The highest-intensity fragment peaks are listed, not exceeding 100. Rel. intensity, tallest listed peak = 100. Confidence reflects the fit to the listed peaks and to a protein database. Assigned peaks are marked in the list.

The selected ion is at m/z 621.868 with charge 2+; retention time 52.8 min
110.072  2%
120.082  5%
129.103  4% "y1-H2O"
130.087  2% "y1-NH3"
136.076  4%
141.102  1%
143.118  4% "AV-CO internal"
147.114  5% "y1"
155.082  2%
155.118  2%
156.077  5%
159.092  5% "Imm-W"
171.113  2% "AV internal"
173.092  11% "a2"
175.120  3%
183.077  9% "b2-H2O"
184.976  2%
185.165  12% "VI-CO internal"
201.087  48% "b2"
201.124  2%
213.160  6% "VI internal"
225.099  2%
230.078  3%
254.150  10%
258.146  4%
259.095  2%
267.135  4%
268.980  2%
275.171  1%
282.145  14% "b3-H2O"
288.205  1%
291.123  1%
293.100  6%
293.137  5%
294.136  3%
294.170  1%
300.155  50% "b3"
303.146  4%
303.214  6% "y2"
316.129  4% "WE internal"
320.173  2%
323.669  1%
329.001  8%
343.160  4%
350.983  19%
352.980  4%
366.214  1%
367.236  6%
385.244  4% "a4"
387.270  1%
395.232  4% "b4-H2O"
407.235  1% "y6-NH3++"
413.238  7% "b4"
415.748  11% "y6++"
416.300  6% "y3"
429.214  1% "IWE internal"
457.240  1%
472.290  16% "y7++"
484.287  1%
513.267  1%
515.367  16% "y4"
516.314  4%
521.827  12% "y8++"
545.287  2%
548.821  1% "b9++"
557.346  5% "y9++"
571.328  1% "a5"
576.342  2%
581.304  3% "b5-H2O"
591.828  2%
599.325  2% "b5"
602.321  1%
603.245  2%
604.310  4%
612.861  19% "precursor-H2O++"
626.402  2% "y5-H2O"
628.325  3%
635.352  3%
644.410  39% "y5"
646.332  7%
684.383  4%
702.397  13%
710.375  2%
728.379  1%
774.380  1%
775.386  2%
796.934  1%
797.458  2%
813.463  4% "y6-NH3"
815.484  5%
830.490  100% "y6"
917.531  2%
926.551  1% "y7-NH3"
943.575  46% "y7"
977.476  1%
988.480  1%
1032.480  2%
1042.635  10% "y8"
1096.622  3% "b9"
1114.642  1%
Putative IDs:
1. EAVIWEVLRK (very high)
Mods: none; Calculated monoisotopic mass: 1241.7132 Da; Explained intensity: 72%; Neutral mass: 1241.721 Da; Order not shown by the fragments: none

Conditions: Organism(s): Homo sapiens. Fragmentation method: HCD.